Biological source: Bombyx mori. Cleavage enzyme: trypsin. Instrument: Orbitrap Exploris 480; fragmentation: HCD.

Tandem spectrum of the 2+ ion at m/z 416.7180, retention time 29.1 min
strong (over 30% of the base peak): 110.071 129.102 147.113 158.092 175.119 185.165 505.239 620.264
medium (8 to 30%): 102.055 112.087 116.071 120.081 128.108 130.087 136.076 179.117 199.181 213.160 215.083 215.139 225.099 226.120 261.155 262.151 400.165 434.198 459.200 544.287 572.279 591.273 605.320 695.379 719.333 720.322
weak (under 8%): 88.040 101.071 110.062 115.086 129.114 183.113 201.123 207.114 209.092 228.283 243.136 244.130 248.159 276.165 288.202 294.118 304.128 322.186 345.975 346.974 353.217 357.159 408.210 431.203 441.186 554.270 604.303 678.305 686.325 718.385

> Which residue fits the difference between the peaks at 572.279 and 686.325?
The gap is 114.046, which matches asparagine (N), residue mass 114.043.

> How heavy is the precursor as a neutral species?
The expression (m/z − 1.00728) × 2 evaluates to 831.421 Da.

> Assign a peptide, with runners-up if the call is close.
HSSFLNK
Assignment confidence: 99%

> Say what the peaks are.
110.071: immonium H
120.081: immonium F
129.102: y1-H2O
130.087: y1-NH3
147.113: y1
225.099: b2
244.130: y2-NH3
261.155: y2
294.118: b3-H2O
408.210: p-NH3^2
431.203: a4
441.186: b4-H2O
459.200: b4
544.287: a5
554.270: b5-H2O
572.279: b5
686.325: b6
695.379: y6

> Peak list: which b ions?
b2, b4, b5 and b6.

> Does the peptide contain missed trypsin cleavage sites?
No.

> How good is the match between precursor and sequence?
The m/z calculates to 416.7192, so the error is -2.9 ppm.